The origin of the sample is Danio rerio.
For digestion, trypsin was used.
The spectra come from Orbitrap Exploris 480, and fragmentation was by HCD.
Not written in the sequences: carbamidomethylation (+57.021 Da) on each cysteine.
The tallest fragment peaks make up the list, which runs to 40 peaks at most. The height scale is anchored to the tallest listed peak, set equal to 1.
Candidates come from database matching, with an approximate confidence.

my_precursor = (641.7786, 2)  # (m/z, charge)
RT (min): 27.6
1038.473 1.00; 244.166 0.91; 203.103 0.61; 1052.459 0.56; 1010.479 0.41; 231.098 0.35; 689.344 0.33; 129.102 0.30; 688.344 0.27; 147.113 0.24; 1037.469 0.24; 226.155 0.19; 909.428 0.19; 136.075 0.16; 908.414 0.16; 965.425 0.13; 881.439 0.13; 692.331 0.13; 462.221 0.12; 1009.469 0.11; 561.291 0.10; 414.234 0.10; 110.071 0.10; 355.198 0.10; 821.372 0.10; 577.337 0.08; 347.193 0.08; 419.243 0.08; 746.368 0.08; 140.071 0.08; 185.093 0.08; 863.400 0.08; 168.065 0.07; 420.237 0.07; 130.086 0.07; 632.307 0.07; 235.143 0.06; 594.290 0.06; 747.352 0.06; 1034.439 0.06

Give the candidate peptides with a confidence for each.
TESGSEMVDAEK [confident, 99%]

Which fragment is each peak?
y1-H2O (129.102), y1-NH3 (130.086), y1 (147.113), a2 (203.103), b2 (231.098), y3 (347.193), y4 (462.221), y5 (561.291), y6 (692.331), y7 (821.372), y9 (965.425), y10-H2O (1034.439), y10 (1052.459)

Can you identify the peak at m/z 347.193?
The identity of the m/z 347.193 peak is y3: the last 3 residues (AEK), charge 1+.